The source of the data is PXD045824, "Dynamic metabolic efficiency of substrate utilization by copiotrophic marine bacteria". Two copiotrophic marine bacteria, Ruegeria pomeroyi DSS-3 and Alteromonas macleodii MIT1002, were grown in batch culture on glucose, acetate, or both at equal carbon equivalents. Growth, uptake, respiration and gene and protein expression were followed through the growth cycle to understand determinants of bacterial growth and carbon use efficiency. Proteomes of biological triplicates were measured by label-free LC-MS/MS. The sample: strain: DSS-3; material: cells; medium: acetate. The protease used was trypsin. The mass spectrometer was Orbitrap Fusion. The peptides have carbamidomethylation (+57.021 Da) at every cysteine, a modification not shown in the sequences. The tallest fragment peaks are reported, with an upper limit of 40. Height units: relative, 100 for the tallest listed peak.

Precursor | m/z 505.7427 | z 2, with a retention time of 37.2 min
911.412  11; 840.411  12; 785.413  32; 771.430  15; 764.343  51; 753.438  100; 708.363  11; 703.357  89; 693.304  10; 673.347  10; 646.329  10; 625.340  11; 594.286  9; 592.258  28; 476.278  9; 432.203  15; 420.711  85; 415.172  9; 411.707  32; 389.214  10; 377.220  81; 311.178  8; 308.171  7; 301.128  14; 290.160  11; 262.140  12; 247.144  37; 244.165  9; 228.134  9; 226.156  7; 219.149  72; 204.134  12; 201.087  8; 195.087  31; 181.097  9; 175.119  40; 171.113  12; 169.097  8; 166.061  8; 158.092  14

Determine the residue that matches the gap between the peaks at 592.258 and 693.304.
The gap is 101.046, which matches threonine (T), residue mass 101.048.

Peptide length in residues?
The peptide has 10 residues.

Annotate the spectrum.
a2 219.149, b2 247.144, y2 262.140, y6 592.258, y7 693.304, y8 764.343, y9 911.412

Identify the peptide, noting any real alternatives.
VFATAGSDDK 0.99
Probably co-isolated: AVHGTLPCR/2 at m/z 505.76, with b2 171.113, y1 175.119, b3 308.171, y3 432.203, y5 646.329, y6 703.357, y7 840.411